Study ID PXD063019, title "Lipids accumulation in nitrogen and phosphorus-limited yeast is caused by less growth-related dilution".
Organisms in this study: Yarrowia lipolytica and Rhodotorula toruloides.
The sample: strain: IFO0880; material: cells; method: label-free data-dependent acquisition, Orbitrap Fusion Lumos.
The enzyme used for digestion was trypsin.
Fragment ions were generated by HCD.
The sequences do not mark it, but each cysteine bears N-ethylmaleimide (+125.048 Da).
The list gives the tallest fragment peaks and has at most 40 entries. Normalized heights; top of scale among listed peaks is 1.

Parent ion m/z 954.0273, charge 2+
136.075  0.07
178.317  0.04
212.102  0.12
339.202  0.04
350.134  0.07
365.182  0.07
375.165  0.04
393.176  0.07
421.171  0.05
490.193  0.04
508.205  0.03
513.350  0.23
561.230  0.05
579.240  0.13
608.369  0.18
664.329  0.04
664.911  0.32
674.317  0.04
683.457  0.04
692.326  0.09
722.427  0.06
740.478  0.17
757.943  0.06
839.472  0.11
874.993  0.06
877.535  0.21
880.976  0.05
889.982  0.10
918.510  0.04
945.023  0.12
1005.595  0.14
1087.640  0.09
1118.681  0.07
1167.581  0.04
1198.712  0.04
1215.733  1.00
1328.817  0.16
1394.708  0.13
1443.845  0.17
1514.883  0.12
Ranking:
1. ASAYADLPIQHGGIPLRK	99%
Molecular formula: C86H139N25O24
Precursor mass error: -1.3 ppm
Backbone bonds with an ion: 14 of 17
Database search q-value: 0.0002
Observed mass: 1906.040 Da
Stretches of unproven order: G13-I14, P15-R17
Peak annotations:
136.075  0.07 (Imm-Y)
178.317  0.04 (n/a)
212.102  0.12 (b3-H2O)
339.202  0.04 (int. PIQ)
350.134  0.07 (int. YAD)
365.182  0.07 (a4)
375.165  0.04 (b4-H2O)
393.176  0.07 (b4)
421.171  0.05 (int. AYAD)
490.193  0.04 (n/a)
508.205  0.03 (n/a)
513.350  0.23 (y4)
561.230  0.05 (b6-H2O)
579.240  0.13 (b6)
608.369  0.18 (y11^2)
664.329  0.04 (a7)
664.911  0.32 (y12^2)
674.317  0.04 (b7-H2O)
683.457  0.04 (y6)
692.326  0.09 (b7)
722.427  0.06 (y13^2)
740.478  0.17 (y7)
757.943  0.06 (y14^2)
839.472  0.11 (y15^2)
874.993  0.06 (y16^2)
877.535  0.21 (y8)
880.976  0.05 (b17^2)
889.982  0.10 (n/a)
918.510  0.04 (y17^2)
945.023  0.12 (parent-H2O^2)
1005.595  0.14 (y9)
1087.640  0.09 (n/a)
1118.681  0.07 (y10)
1167.581  0.04 (b11)
1198.712  0.04 (y11-NH3)
1215.733  1.00 (y11)
1328.817  0.16 (y12)
1394.708  0.13 (b14)
1443.845  0.17 (y13)
1514.883  0.12 (y14)